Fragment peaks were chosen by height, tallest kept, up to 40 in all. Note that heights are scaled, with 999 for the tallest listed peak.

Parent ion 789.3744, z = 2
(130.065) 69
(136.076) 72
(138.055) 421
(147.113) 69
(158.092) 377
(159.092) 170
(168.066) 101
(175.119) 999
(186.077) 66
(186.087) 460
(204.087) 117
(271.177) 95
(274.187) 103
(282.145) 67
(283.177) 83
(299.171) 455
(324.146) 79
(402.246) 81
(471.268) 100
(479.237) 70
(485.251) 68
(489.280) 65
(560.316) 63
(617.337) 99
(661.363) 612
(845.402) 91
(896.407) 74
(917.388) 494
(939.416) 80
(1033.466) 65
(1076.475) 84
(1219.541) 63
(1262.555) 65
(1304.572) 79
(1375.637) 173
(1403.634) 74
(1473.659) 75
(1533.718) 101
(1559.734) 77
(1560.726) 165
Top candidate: NALWHTGDTASQVR with a sodium ion in place of a proton (+21.982 Da); the site is not settled, 90%
Organism: Equus caballus
Precursor neutral mass: 1576.734 Da
Peak labels:
m/z 175.119: y1
m/z 274.187: y2
m/z 402.246: y3
m/z 489.280: y4
m/z 560.316: y5
m/z 661.363: y6
m/z 186.087: b2
m/z 299.171: b3
m/z 485.251: b4
m/z 917.388: b8
m/z 1304.572: b12
m/z 1403.634: b13
m/z 471.268: y4-H2O
m/z 939.416: y9-NH3
m/z 1076.475: y10-NH3
m/z 1262.555: y11-NH3
m/z 1375.637: y12-NH3
m/z 282.145: b3-NH3
m/z 158.092: a2
m/z 271.177: a3
m/z 324.146: int WH
m/z 159.092: imm. W

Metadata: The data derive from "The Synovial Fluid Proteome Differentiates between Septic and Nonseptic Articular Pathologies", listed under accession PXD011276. Sample species: Equus caballus. Sample conditions: material: synovial fluid; health: healthy; collection: post mortem, abattoir; extract: ProteoMiner low-abundance protein enrichment, on-bead tryptic digest. The digesting enzyme was trypsin. Measured on Q Exactive.